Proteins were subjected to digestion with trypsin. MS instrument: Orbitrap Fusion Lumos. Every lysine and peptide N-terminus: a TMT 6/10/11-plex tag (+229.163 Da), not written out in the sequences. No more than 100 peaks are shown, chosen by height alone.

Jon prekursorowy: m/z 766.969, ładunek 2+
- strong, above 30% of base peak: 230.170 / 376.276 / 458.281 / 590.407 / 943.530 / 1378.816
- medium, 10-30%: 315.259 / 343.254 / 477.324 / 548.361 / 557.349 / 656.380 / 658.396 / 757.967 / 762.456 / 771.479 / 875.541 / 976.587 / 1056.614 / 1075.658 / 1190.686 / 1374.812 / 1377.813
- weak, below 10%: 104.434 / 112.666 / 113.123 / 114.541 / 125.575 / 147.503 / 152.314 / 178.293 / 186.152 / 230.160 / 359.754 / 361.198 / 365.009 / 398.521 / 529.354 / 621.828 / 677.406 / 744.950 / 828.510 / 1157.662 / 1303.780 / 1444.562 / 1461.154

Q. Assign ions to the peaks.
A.
* 376.276 = y1 +K
* 477.324 = y2 +T
* 590.407 = y3 +L
* 762.456 = y5 +GD
* 875.541 = y6 +L
* 976.587 = y7 +T
* 1075.658 = y8 +V
* 1190.686 = y9 +D
* 343.254 = b1 +L
* 458.281 = b2 +D
* 557.349 = b3 +V
* 658.396 = b4 +T
* 771.479 = b5 +L
* 828.510 = b6 +G
* 943.530 = b7 +D
* 1056.614 = b8 +L
* 1157.662 = b9 +T
* 315.259 = a1
* 529.354 = a3
* 757.967 = p-H2O^2
* 230.170 = tag ion

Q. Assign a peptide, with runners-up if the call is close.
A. LDVTLGDLTK
Confidence: 0.99
Alternatives: -

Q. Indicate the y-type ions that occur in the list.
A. y1, y2, y3, y5, y6, y7, y8 and y9.

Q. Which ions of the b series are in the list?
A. b1, b2, b3, b4, b5, b6, b7, b8 and b9.

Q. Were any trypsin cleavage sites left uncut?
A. No, none.